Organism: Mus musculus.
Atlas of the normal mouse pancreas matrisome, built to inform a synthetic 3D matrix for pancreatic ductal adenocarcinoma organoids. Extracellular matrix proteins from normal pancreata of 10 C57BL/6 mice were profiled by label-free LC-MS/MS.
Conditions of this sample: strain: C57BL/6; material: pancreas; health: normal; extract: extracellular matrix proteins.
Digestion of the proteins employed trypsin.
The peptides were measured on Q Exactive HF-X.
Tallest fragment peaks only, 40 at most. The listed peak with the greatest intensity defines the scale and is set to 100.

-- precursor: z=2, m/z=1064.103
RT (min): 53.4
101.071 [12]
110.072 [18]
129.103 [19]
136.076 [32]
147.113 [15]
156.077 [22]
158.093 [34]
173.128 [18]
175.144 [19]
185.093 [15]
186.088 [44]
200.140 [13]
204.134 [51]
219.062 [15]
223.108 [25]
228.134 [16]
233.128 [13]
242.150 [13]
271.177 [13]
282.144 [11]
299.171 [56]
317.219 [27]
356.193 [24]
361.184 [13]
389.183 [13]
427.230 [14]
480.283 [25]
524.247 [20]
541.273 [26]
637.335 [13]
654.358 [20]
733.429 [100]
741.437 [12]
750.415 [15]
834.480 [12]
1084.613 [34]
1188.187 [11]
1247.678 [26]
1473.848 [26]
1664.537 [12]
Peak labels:
147.113,y1 +K
204.134,y2 +G
317.219,y3 +I
480.283,y4 +Y
733.429,y7 +PGV
834.480,y8 +T
1084.613,y10 +HL
1247.678,y11 +Y
1473.848,y13 +IL
186.088,b2 +NA
299.171,b3 +L
427.230,b4 +Q
541.273,b5 +N
654.358,b6 +I
129.103,y1-H2O
282.144,b3-NH3
524.247,b5-NH3
637.335,b6-NH3
750.415,b7-NH3
158.093,a2
271.177,a3
200.140,int NI-CO
228.134,int NI
242.150,int LQ
356.193,int LQN
101.071,imm. Q
110.072,imm. H
136.076,imm. Y
Best hit: NALQNIILYHLTPGVYIGK
Match confidence: confident
Organism: Mus musculus
Neutral mass: 2126.191 Da
Residues whose order the peaks leave open: N1-A2, H10-L11, P13-V15